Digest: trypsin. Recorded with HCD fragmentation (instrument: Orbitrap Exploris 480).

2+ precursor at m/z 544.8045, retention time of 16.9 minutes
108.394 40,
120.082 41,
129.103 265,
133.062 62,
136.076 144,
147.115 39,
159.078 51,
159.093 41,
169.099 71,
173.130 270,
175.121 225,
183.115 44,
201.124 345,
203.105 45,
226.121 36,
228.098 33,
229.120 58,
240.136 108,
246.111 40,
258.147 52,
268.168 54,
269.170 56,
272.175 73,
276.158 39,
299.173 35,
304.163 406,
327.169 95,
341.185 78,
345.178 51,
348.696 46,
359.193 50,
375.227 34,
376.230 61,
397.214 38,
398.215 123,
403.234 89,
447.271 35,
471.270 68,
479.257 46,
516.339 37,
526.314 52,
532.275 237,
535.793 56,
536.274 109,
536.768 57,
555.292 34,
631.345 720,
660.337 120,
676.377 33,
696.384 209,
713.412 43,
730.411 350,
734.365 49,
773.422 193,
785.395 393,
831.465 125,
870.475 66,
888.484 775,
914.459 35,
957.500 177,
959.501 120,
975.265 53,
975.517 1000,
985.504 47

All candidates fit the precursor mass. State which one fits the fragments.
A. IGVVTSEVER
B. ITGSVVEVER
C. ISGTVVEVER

C: ISGTVVEVER. b and y ion matches: 5 for A, 8 for B and 12 for C.

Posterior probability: 99%
Annotated peaks: 175.121 is y1 | 304.163 is y2 | 403.234 is y3 | 532.275 is y4 | 631.345 is y5 | 730.411 is y6 | 831.465 is y7 | 888.484 is y8 | 975.517 is y9 | 201.124 is b2 | 258.147 is b3 | 359.193 is b4 | 870.475 is y8-H2O | 957.500 is y9-H2O | 479.257 is y9-H2O++ | 183.115 is b2-H2O | 240.136 is b3-H2O | 341.185 is b4-H2O | 173.130 is a2 | 535.793 is parent-H2O++ | 159.078 is internal-GT | 228.098 is internal-SGT-H2O | 229.120 is internal-VE | 246.111 is internal-SGT | 345.178 is internal-SGTV